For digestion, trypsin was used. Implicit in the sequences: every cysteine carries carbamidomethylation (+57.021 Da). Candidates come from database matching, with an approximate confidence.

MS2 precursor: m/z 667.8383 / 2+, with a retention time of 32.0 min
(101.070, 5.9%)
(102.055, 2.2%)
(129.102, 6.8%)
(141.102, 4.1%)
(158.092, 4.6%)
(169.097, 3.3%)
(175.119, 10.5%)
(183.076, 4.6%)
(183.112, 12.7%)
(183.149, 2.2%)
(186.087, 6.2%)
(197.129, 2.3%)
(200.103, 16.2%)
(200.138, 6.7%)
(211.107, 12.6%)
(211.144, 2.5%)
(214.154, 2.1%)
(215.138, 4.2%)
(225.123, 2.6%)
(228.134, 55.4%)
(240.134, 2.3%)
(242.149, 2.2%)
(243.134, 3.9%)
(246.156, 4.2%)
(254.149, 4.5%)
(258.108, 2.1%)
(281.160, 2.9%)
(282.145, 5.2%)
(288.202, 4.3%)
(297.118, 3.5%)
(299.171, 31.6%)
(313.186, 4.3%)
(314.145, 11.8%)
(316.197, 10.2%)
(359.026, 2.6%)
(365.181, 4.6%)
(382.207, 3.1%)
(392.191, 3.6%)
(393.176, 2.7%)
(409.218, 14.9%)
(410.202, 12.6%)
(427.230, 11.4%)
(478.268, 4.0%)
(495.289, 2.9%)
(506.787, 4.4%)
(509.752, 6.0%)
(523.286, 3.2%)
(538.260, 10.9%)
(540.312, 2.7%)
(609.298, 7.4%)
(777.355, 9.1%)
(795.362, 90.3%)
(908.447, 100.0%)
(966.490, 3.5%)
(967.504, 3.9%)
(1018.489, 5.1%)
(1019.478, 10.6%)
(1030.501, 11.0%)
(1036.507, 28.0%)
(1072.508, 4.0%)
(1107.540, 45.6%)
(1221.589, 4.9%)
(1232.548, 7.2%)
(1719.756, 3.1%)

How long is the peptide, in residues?
Residue count: 12.

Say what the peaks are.
y1 = 175.119, y2 = 246.156, y3 = 409.218, y4 = 538.260, y5 = 609.298, y7 = 795.362, y8 = 908.447, y9 = 1036.507, y10 = 1107.540, y11 = 1221.589, b2 = 228.134, b3 = 299.171, b4 = 427.230, b5 = 540.312, y1-NH3 = 158.092, y3-NH3 = 392.191, y7-H2O = 777.355, y9-H2O = 1018.489, y9-NH3 = 1019.478, y9-H2O(2+) = 509.752, b2-NH3 = 211.107, b3-H2O = 281.160, b3-NH3 = 282.145, b4-NH3 = 410.202, b5-NH3 = 523.286, a2 = 200.138, NA internal = 186.087, AQ internal = 200.103, QL-CO internal = 214.154, LE-CO internal = 215.138, LE-H2O internal = 225.123, QL internal = 242.149, LE internal = 243.134, EGA internal = 258.108, AQL internal = 313.186, NAQ internal = 314.145, imm Q = 101.070, imm E = 102.055

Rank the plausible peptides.
LNAQLEGAEYAR
ID confidence: 0.99

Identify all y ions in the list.
y1, y2, y3, y4, y5, y7, y8, y9, y10 and y11.

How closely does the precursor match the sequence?
From the calculated m/z, 667.8386, an error of -0.4 ppm follows.

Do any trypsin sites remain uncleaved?
No, none.